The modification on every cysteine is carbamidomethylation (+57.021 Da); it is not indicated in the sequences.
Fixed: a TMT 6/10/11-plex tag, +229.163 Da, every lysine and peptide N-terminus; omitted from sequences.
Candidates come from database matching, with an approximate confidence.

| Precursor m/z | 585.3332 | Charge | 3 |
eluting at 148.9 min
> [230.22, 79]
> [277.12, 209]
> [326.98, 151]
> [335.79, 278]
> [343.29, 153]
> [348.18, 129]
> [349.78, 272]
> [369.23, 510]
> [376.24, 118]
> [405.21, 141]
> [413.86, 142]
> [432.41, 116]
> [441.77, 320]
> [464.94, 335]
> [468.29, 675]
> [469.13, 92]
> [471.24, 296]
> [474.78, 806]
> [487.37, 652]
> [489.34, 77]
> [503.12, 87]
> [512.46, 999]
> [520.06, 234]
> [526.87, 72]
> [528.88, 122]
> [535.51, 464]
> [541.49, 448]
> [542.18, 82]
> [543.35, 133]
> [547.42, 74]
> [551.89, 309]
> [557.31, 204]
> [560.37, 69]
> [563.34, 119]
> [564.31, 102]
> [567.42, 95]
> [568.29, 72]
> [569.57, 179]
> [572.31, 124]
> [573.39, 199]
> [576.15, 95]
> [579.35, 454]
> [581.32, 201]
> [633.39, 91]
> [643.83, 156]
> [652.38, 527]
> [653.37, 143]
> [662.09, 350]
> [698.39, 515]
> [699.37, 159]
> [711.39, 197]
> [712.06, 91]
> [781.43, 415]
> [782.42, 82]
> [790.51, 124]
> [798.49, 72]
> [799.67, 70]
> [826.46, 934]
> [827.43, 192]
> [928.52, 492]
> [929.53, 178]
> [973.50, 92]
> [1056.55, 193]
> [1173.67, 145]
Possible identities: {"IQNIQFEAIVGHR": 0.99}
Molecular formula: C76[13C]4H129N22[15N]O21 | Monoisotopic mass: 1752.9838 Da | Precursor error: -3.4 ppm | Protein: 17-beta-hydroxysteroid dehydrogenase 13 (Hsd17b13, Q5M875) | Taxon: Rattus norvegicus | Stretches of unproven order: N3-I4, G11-H12
Assigned peaks:
| m/z | ion |
|---|---|
| 826.46 | b5 |
| 468.29 | y4 |
| 487.37 | b6 2+ |
| 652.38 | y6 |
| 698.39 | b4 |
| 369.23 | y3 |
| 928.52 | y8 |
| 579.35 | precursor-H2O 3+ |
| 781.43 | y7 |
| 464.94 | y8 2+ |
| 551.89 | b7 2+ |
| 471.24 | b2 |
| 557.31 | a3 |
| 581.32 | y5 |
| 1056.55 | y9 |
| 827.43 | b5 13C |
| 929.53 | y8 13C |
| 699.37 | b4 13C |
| 643.83 | b9 2+ |
| 343.29 | b1 |
| 326.98 | y6 2+ |
| 1173.67 | b8 |
| 653.37 | y6 13C |
| 413.86 | b5 2+ |
| 790.51 | b12 2+ |
| 528.88 | y9 2+ |
| 563.34 | y5-H2O |
| 567.42 | b3-H2O |
| 469.13 | y4 13C |
| 973.50 | b6 |
| 633.39 | y11-H2O 2+ |
| 782.42 | y7 13C |
| 798.49 | a5 |

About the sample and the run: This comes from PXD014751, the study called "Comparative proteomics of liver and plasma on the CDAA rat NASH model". Sample: Rattus norvegicus. The digesting enzyme was trypsin. Fragment spectra were generated by CID and measured on Orbitrap Fusion Lumos. Expect fragment mass errors of up to 0.5 m/z.